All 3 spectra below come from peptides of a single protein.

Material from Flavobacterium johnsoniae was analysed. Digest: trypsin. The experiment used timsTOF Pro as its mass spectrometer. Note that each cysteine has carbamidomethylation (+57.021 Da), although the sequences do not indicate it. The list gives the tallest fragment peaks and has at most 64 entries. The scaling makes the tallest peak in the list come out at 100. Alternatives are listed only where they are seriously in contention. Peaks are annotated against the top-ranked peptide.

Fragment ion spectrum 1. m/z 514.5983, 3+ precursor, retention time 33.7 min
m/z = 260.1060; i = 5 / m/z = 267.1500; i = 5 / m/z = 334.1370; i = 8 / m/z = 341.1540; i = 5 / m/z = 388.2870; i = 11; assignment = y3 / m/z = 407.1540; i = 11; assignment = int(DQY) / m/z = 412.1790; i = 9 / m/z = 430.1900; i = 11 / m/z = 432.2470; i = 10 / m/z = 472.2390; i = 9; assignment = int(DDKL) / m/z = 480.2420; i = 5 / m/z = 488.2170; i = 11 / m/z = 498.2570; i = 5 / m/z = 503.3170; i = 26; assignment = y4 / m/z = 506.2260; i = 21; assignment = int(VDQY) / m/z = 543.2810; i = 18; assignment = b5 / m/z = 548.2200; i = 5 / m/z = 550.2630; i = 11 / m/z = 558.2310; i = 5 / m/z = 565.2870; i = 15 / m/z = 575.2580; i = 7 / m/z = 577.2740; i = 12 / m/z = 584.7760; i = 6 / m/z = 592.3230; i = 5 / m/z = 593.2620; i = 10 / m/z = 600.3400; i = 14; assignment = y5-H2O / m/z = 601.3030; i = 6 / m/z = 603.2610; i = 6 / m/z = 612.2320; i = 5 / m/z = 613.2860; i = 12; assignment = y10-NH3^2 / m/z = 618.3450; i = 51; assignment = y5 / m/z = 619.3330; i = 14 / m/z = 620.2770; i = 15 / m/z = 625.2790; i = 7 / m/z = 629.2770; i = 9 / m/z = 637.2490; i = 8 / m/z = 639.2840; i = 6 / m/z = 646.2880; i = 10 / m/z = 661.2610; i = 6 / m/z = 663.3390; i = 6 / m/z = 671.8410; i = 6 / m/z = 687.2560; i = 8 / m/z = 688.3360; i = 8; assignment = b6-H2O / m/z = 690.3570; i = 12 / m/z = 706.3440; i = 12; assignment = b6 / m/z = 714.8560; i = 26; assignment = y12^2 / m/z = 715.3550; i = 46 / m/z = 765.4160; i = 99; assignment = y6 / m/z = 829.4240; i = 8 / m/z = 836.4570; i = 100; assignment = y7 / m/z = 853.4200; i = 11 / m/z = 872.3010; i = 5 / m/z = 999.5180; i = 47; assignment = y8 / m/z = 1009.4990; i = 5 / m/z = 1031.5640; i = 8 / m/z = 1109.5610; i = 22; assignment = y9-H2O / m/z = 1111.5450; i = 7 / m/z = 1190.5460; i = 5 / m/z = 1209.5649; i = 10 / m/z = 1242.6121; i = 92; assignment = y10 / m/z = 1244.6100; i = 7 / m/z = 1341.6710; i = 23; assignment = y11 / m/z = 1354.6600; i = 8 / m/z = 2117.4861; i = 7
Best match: LSVDQYAFDDKLK
Probability: 0.99

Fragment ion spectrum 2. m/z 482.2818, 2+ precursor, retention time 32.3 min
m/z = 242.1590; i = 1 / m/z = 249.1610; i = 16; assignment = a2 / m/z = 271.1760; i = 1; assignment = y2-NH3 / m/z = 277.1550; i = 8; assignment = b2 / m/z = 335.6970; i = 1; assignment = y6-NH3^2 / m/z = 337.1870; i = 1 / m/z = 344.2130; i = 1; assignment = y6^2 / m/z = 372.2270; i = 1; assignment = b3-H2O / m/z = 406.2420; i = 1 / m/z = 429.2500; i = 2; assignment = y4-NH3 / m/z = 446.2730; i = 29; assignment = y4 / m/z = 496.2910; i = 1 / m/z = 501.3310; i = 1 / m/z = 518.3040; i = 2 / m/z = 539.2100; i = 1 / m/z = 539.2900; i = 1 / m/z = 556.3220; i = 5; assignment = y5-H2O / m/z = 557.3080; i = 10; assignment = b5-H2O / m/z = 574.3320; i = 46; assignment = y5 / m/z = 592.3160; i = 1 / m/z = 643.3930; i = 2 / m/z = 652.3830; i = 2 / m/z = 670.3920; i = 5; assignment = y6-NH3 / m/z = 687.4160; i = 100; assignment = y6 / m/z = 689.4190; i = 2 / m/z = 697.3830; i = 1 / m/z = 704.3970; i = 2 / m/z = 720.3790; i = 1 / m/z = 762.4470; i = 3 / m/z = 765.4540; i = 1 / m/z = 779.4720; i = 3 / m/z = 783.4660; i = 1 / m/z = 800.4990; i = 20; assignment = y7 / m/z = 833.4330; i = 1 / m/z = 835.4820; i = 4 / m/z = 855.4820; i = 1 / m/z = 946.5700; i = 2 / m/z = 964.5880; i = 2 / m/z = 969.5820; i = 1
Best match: YLLQGTLR
Probability: 0.99

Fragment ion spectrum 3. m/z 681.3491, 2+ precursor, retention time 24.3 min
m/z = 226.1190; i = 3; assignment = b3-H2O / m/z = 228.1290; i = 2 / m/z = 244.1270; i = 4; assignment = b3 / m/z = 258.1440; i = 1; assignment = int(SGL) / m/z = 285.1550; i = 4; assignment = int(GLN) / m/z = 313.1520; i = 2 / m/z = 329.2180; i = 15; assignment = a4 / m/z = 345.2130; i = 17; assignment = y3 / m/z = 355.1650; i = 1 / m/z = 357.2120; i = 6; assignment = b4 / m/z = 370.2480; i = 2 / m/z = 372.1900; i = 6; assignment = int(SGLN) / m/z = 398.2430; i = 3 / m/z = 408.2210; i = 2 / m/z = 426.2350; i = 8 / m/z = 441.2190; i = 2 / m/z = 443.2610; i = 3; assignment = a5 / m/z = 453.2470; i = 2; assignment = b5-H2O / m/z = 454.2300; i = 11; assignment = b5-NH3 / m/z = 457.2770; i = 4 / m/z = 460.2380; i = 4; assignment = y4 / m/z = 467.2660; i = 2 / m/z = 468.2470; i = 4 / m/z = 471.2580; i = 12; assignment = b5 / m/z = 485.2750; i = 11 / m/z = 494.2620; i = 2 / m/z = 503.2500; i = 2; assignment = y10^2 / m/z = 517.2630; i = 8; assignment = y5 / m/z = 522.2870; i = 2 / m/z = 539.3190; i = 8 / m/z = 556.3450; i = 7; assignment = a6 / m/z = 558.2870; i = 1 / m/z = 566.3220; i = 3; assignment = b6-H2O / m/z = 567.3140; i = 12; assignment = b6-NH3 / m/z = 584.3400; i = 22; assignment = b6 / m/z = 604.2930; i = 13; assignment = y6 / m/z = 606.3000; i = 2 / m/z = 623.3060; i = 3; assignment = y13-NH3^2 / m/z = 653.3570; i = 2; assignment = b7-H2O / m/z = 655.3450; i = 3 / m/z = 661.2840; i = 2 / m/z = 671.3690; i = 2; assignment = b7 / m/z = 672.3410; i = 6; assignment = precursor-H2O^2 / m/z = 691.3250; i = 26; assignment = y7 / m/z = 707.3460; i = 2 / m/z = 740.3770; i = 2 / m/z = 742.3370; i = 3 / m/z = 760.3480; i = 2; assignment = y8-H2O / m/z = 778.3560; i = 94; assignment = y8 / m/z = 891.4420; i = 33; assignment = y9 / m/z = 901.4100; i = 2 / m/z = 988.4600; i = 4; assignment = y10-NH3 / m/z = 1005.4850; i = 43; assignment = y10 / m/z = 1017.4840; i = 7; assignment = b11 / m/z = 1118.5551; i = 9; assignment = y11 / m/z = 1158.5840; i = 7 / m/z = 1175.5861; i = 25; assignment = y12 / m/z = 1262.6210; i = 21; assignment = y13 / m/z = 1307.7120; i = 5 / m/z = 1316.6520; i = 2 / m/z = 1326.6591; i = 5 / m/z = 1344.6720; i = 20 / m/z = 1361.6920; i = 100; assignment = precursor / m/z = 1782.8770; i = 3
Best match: VSGLNISSSGDPTK
Probability: 0.99

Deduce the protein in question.
SusC-like TonB-dependent receptor (Fjoh_3127, A5FF77).

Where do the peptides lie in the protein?
VSGLNISSSGDPTK (147-160), LSVDQYAFDDKLK (335-347), YLLQGTLR (584-591).

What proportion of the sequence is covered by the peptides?
3% of the protein: 35 of 1003 residues.